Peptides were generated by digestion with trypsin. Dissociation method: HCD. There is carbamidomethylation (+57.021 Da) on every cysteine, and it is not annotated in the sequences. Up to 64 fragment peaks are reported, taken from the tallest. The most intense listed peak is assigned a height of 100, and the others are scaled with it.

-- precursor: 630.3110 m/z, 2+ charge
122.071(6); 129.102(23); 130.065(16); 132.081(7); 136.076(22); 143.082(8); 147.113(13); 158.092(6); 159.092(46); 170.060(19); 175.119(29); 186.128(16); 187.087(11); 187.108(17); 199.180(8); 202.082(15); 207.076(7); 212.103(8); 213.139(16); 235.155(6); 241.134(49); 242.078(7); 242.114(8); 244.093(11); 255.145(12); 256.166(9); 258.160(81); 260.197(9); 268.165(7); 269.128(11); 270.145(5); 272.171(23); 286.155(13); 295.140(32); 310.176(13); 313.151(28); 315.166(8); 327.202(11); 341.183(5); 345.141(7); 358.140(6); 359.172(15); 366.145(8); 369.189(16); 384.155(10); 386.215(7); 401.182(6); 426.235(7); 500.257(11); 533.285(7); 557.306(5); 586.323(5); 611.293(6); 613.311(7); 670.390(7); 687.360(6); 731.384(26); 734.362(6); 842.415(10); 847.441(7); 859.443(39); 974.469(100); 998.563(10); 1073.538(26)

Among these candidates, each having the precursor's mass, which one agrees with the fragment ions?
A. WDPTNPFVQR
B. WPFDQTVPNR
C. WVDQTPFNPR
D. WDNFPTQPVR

Result: C, WVDQTPFNPR.

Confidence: 0.99
Assigned peaks: 158.092 y1-NH3, 159.092 imm. W, 175.119 y1, 212.103 NP internal, 244.093 DQ internal, 255.145 y2-NH3, 258.160 a2, 272.171 y2, 286.155 b2, 345.141 DQT internal, 359.172 PFN internal, 369.189 y3-NH3, 386.215 y3, 401.182 b3, 533.285 y4, 613.311 y5-NH3, 731.384 y6, 842.415 y7-NH3, 859.443 y7, 974.469 y8, 1073.538 y9